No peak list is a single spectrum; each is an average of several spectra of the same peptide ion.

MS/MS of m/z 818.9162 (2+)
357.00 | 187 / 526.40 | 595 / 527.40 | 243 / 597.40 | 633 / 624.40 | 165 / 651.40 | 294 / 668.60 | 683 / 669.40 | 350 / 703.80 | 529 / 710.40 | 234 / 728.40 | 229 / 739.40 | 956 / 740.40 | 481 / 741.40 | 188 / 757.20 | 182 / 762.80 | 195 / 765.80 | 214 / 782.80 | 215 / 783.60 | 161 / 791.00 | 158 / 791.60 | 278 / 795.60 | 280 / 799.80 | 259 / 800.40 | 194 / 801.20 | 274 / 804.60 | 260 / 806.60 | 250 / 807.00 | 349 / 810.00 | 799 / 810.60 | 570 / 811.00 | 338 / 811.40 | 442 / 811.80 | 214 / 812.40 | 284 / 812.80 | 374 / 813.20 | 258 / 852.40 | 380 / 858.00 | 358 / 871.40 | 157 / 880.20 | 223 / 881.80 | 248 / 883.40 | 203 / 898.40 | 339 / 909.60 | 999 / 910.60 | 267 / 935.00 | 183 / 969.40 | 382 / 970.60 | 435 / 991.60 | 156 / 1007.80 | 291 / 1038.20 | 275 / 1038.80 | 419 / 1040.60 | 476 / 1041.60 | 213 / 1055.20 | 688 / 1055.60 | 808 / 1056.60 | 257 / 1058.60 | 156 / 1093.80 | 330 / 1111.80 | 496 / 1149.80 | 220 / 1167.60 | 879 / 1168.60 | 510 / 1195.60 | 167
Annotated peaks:
526.40	y4
597.40	y5
668.60	y6
739.40	y7
852.40	y8
909.60	y9
1038.80	y10
1167.60	y11
728.40	b7
898.40	b9
969.40	b10
1040.60	b11
1111.80	b12
651.40	y6-NH3
710.40	b7-H2O
810.00	parent-H2O 2+
527.40	y4 isotope
669.40	y6 isotope
740.40	y7 isotope
910.60	y9 isotope
1041.60	b11 isotope
1168.60	y11 isotope
Suggested sequence: VGEAIEEGIAAATMFK [very high]
Cleavages seen: 8 of 15; Order not shown by the fragments: V1-I5, T13-K16

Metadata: Taxonomy: Danio rerio. Peptides were fragmented with CID. The fragment scans are low resolution (about ±0.5 m/z).